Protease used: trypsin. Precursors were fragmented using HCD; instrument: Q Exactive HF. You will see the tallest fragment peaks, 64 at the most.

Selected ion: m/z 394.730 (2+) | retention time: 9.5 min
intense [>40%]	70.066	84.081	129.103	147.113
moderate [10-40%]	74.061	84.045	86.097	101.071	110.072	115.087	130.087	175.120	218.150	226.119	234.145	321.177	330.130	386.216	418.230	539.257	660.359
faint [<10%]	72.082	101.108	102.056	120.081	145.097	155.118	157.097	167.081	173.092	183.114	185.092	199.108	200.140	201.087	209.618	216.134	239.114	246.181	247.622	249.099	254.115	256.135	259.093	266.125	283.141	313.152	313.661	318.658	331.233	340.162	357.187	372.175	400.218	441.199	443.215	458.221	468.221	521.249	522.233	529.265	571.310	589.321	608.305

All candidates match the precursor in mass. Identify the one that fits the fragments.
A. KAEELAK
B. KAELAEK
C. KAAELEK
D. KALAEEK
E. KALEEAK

Choice A (KAEELAK). Matching the b and y ions to the spectrum gives 8 for A, 4 for B, 5 for C, 4 for D and 6 for E.

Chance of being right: 0.98
What each peak is: imm(E-H2O) 84.045 | imm(K-NH3) 84.081 | imm(L/I) 86.097 | a1 101.108 | imm(E) 102.056 | y1-H2O 129.103 | y1-NH3 130.087 | y1 147.113 | b2-NH3 183.114 | b2 200.140 | y2 218.150 | AEE internal 330.130 | y3 331.233 | EEL internal 372.175 | p-NH3²⁺ 386.216 | b4-NH3 441.199 | AEEL internal 443.215 | b4 458.221 | b5 571.310 | y5 589.321 | y6 660.359